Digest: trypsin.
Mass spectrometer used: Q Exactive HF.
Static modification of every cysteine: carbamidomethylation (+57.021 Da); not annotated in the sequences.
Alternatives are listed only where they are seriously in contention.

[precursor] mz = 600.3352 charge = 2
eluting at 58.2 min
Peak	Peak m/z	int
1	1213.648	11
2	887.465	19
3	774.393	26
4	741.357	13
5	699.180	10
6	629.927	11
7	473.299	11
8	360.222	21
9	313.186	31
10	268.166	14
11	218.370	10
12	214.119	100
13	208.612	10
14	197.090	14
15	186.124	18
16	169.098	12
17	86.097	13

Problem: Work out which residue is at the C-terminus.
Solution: K = lysine.

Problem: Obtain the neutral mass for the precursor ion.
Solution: Subtract 1.00728 from the m/z and multiply the result by 2: 1198.656 Da.

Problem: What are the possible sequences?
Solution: VNVLADDINVK
ID confidence: 0.99
Other candidates: none close

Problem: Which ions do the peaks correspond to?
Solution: [(86.10, "Imm-L/I"), (186.12, "a2+"), (197.09, "b2-NH3+"), (214.12, "b2+"), (313.19, "b3+"), (360.22, "y3+"), (473.30, "y4+"), (774.39, "y7+"), (887.47, "y8+")]

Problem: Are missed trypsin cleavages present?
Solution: No, none.

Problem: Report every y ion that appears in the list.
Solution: y3, y4, y7 and y8.

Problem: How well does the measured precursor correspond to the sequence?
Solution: The m/z calculates to 600.3352, so the error is +0.1 ppm.

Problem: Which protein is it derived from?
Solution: Uncharacterized protein (SP_1411, A0A0H2UQK6), residues 59 to 69.